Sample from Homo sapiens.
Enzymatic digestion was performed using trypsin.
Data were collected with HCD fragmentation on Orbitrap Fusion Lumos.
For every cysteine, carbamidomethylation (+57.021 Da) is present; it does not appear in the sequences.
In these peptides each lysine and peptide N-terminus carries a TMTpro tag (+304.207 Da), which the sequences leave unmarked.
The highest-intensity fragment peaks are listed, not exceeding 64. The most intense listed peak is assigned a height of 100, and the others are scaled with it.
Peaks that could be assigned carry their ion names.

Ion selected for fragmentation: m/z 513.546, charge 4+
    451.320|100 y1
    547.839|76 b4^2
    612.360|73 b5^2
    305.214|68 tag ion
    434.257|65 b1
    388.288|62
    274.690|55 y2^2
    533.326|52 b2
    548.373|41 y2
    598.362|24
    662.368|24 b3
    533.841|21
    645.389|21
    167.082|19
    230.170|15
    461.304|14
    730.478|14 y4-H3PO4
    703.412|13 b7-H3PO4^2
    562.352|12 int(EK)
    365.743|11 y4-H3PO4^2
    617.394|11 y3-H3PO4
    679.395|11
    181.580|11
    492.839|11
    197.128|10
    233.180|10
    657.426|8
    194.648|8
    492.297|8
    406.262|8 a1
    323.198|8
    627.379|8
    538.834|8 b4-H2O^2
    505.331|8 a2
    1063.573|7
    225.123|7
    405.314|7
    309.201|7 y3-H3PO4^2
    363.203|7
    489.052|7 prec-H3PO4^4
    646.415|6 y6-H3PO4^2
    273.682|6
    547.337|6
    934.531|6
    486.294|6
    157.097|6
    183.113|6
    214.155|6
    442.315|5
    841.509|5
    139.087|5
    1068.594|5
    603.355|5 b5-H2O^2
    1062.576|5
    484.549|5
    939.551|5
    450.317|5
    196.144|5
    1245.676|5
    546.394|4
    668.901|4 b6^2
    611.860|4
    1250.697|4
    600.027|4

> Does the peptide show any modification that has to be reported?
Reportable modification: yes; phosphorylation on S7.

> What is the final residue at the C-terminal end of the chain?
It is lysine (K).

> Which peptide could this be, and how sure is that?
EVEKELS(ph)PK, probability 0.99

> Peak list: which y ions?
y1 and y2.